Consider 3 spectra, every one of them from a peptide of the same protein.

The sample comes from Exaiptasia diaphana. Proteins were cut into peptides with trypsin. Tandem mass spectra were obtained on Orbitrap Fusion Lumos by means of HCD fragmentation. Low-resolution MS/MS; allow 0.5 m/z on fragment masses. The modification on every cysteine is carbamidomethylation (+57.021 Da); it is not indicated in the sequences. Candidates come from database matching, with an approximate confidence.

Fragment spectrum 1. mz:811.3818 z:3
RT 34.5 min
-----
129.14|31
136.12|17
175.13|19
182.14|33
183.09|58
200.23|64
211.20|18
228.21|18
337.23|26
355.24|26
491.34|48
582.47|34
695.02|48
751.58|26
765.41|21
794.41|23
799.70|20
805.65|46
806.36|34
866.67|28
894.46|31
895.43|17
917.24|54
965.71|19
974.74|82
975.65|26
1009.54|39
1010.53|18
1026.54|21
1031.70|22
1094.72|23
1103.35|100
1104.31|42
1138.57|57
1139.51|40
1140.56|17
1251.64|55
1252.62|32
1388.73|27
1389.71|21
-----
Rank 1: QVGSLDTTELHLEDENCKSTR, probability 99%
Labelled peaks:
y1 175.13
y3^2 182.14
a2 200.23
b2-NH3 211.20
b2 228.21
b4-NH3 355.24
y4 491.34
y11^2 695.02
y12^2 751.58
y6 765.41
precursor-H2O^3 805.65
y14^2 866.67
y7 894.46
y7 isotope 895.43
y15^2 917.24
y16-H2O^2 965.71
y16^2 974.74
y8 1009.54
y8 isotope 1010.53
b10-H2O or b18-H2O^2 1026.54
y19^2 1103.35
y9 1138.57
y9 isotope 1139.51
y10 1251.64
y10 isotope 1252.62
y11 1388.73
y11 isotope 1389.71

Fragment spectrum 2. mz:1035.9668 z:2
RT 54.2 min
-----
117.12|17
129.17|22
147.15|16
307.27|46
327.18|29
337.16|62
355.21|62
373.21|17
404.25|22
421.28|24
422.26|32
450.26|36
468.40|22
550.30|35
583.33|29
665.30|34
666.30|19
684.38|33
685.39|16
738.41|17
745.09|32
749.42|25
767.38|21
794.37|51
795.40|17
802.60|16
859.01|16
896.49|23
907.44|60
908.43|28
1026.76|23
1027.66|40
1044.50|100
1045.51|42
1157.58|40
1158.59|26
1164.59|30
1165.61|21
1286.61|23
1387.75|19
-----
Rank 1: [Gln->pyro-Glu]-QVGSLDTTELHLEDENCK, probability 99%
Labelled peaks:
y1-H2O 129.17
y1 147.15
y2 307.27
a4 327.18
b4-H2O 337.16
b4 355.21
y3-NH3 404.25
y3 421.28
b5-H2O 450.26
b5 468.40
y4 550.30
b6 583.33
y5 665.30
b7 684.38
b7 isotope 685.39
y12^2 745.09
b8-H2O 767.38
y6 794.37
y6 isotope 795.40
y13^2 802.60
y14^2 859.01
b9-H2O 896.49
y7 907.44
y7 isotope 908.43
y8 1044.50
y8 isotope 1045.51
y9 1157.58
y9 isotope 1158.59
b11 1164.59
b11 isotope 1165.61
y10 1286.61
y11 1387.75

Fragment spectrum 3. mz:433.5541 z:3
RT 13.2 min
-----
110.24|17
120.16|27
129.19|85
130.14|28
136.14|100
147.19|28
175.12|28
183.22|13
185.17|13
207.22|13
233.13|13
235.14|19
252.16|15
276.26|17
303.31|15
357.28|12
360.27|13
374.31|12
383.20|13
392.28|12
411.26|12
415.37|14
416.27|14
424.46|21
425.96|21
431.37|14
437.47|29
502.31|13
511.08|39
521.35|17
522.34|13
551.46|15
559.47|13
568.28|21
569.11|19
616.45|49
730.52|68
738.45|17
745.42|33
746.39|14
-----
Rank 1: YDFKEANKQR, probability 99%
Labelled peaks:
imm F 120.16
imm Y 136.14
y1 175.12
y2 303.31
b7-H2O^2 or b3 425.96
y3 431.37
y7^2 437.47
y8^2 511.08
y9^2 568.28
y5 616.45
y6 745.42
y6 isotope 746.39

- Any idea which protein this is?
  ZP domain-containing protein (A0A913XQT1).

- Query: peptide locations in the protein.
  QVGSLDTTELHLEDENCK (39-56), QVGSLDTTELHLEDENCKSTR (39-59), YDFKEANKQR (230-239).

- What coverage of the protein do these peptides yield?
  Sequence coverage is 8% (31 of 367 residues).